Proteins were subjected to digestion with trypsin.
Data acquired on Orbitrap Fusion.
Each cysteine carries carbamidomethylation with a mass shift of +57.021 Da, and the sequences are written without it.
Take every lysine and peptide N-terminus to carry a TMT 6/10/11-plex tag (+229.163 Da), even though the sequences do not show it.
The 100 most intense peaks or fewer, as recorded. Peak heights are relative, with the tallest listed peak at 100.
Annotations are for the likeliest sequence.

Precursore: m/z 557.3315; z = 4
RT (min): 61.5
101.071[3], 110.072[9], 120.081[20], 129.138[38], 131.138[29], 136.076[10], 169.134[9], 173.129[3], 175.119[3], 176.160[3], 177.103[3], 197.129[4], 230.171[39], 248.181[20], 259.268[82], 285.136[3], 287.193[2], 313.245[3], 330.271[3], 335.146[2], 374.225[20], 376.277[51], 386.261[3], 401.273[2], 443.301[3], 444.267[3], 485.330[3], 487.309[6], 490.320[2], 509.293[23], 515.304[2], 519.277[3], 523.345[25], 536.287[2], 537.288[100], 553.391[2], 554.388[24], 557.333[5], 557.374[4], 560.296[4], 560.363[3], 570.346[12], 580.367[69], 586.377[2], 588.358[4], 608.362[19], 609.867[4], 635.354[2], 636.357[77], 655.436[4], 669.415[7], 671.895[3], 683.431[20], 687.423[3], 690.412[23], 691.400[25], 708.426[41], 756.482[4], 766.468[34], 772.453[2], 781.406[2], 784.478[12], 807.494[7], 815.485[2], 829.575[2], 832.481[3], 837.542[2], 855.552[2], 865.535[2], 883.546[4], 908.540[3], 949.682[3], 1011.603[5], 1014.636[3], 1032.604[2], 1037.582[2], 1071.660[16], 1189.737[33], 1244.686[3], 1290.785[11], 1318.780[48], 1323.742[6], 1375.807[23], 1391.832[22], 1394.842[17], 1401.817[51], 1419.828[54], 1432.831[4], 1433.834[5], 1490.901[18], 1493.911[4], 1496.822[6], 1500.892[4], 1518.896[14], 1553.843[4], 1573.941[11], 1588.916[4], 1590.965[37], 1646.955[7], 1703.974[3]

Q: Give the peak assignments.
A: 376.277 -> y1 +K; 523.345 -> y2 +F; 580.367 -> y3 +G; 708.426 -> y4 +Q; 807.494 -> y5 +V; 908.540 -> y6 +T; 1037.582 -> y7 +E; 1394.842 -> y8 +K; 1493.911 -> y9 +V; 1590.965 -> y10 +P; 287.193 -> b1 +G; 374.225 -> b2 +S; 537.288 -> b3 +Y; 636.357 -> b4 +V; 832.481 -> b6 +PV; 1189.737 -> b7 +K; 1318.780 -> b8 +E; 1419.828 -> b9 +T; 1518.896 -> b10 +V; 1646.955 -> b11 +Q; 1703.974 -> b12 +G; 690.412 -> y4-H2O; 691.400 -> y4-NH3; 1573.941 -> y10-NH3; 519.277 -> b3-H2O; 1401.817 -> b9-H2O; 1500.892 -> b10-H2O; 509.293 -> a3; 608.362 -> a4; 1290.785 -> a8; 1391.832 -> a9; 1490.901 -> a10; 557.333 -> p++++; 169.134 -> int. VP-CO; 197.129 -> int. VP; 487.309 -> int. KE; 554.388 -> int. PVK; 570.346 -> int. KET-H2O; 586.377 -> int. VKE; 588.358 -> int. KET; 683.431 -> int. PVKE; 687.423 -> int. VKET; 784.478 -> int. PVKET; 883.546 -> int. PVKETV; 101.071 -> Q immonium; 120.081 -> F immonium; 136.076 -> Y immonium; 230.171 -> cleaved tag; 129.138 -> tag reporter; 131.138 -> tag reporter

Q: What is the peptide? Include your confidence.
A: GSYVPVKETVQGFK
Confidence: very high
Also possible: none found

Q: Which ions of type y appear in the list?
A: y1, y2, y3, y4, y5, y6, y7, y8, y9 and y10.

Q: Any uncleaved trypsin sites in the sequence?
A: The sequence shows 1: after K7.